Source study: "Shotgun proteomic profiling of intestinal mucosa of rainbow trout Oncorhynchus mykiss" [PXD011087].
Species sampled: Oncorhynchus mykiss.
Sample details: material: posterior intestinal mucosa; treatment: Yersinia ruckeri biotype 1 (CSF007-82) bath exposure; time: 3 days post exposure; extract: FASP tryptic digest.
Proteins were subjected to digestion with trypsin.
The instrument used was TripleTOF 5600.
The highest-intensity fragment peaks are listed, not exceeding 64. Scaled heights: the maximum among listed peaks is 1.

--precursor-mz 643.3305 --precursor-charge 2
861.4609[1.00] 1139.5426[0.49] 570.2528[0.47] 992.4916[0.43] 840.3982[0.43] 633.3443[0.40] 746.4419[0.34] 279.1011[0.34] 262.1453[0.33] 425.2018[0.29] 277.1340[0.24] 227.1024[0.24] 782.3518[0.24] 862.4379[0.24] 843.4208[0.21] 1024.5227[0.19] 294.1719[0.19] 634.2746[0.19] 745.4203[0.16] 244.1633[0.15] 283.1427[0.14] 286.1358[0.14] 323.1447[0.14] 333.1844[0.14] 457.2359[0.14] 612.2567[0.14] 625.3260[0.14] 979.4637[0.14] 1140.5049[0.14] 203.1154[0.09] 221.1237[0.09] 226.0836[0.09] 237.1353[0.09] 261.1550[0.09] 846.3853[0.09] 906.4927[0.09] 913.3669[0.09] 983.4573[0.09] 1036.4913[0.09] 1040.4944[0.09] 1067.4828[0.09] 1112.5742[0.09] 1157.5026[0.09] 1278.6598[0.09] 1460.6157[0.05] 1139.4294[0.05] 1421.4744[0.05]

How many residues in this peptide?
Number of residues: 10.

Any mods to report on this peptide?
No modification to report.

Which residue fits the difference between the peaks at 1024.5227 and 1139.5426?
Gap: 115.0199 | Match: aspartate (D) | Residue mass: 115.0269

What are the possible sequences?
  HRPELIDYDK - high

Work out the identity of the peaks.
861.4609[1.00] [b7] 1139.5426[0.49] [b9] 570.2528[0.47] [unknown] 992.4916[0.43] [y8] 840.3982[0.43] [unknown] 633.3443[0.40] [b5] 746.4419[0.34] [b6] 279.1011[0.34] [unknown] 262.1453[0.33] [unknown] 425.2018[0.29] [y3] 277.1340[0.24] [unknown] 227.1024[0.24] [unknown] 782.3518[0.24] [unknown] 862.4379[0.24] [unknown] 843.4208[0.21] [unknown] 1024.5227[0.19] [b8] 294.1719[0.19] [b2] 634.2746[0.19] [unknown] 745.4203[0.16] [unknown] 244.1633[0.15] [unknown] 283.1427[0.14] [unknown] 286.1358[0.14] [unknown] 323.1447[0.14] [unknown] 333.1844[0.14] [unknown] 457.2359[0.14] [unknown] 612.2567[0.14] [unknown] 625.3260[0.14] [unknown] 979.4637[0.14] [unknown] 1140.5049[0.14] [unknown] 203.1154[0.09] [unknown] 221.1237[0.09] [unknown] 226.0836[0.09] [unknown] 237.1353[0.09] [unknown] 261.1550[0.09] [unknown] 846.3853[0.09] [unknown] 906.4927[0.09] [unknown] 913.3669[0.09] [unknown] 983.4573[0.09] [unknown] 1036.4913[0.09] [unknown] 1040.4944[0.09] [unknown] 1067.4828[0.09] [unknown] 1112.5742[0.09] [unknown] 1157.5026[0.09] [unknown] 1278.6598[0.09] [unknown] 1460.6157[0.05] [unknown] 1139.4294[0.05] [unknown] 1421.4744[0.05] [unknown]

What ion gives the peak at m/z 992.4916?
Peak m/z 992.4916 -> y8: the last 8 residues (PELIDYDK), charge 1+.

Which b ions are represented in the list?
b2, b5, b6, b7, b8 and b9.